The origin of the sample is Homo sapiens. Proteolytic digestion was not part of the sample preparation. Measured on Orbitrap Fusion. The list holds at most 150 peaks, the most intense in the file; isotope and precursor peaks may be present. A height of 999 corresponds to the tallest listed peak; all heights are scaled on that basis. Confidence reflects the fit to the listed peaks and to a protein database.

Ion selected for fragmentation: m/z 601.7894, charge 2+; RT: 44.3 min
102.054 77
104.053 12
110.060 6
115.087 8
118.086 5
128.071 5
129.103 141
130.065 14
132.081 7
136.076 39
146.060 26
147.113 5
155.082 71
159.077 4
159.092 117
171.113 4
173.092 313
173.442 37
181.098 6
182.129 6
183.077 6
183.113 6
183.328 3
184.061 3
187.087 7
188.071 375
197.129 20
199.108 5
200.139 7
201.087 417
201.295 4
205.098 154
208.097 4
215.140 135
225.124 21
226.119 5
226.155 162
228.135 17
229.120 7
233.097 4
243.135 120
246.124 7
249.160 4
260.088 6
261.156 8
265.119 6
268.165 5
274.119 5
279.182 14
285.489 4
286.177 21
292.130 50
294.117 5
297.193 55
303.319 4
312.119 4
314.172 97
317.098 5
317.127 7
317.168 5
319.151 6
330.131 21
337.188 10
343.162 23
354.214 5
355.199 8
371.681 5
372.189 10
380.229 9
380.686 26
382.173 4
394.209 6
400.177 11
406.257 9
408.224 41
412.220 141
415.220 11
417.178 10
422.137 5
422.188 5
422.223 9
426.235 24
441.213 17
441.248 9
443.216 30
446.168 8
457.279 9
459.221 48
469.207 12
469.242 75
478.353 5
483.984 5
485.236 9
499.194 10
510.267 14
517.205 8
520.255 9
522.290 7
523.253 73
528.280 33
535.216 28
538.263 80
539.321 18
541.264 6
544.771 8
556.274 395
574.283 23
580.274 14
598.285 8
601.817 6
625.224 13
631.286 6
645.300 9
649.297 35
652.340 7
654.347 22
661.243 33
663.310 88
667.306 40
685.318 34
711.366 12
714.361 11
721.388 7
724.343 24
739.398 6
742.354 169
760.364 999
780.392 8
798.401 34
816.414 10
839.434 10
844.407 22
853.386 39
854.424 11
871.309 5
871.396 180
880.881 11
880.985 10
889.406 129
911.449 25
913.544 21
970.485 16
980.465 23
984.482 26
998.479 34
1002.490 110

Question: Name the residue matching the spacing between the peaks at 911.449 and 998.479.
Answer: They sit 87.030 apart, and that matches serine (S) (residue mass 87.032).

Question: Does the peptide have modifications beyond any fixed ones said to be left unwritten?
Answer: No modification to report.

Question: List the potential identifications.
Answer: {"AEIEPKADGSW": "very strong"}

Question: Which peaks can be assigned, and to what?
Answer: 205.098 (y1); 292.130 (y2); 535.216 (y5); 663.310 (y6); 760.364 (y7); 380.686 (y7^2+); 889.406 (y8); 1002.490 (y9); 201.087 (b2); 314.172 (b3); 443.216 (b4); 739.398 (b7); 854.424 (b8); 911.449 (b9); 998.479 (b10); 187.087 (y1-18); 274.119 (y2-18); 446.168 (y4-18); 517.205 (y5-18); 645.300 (y6-18); 742.354 (y7-18); 371.681 (y7-18^2+); 871.396 (y8-18); 984.482 (y9-18); 183.077 (b2-18); 721.388 (b7-18); 980.465 (b10-18); 173.092 (a2); 286.177 (a3); 415.220 (a4); 970.485 (a10); 200.139 (int KA); 215.140 (int EI-28); 225.124 (int EI-18); 226.155 (int PK); 243.135 (int EI); 260.088 (int DGS); 297.193 (int PKA); 337.188 (int EPK-18); 355.199 (int EPK); 372.189 (int KADG); 412.220 (int PKAD); 426.235 (int EPKA); 469.242 (int PKADG); 556.274 (int PKADGS); 102.054 (immonium E); 159.092 (immonium W)

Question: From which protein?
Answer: Basal cell adhesion molecule (BCAM, P50895), residues 453 to 463.

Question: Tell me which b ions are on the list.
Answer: b2, b3, b4, b7, b8, b9 and b10.

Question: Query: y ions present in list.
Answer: y1, y2, y5, y6, y7, y8 and y9.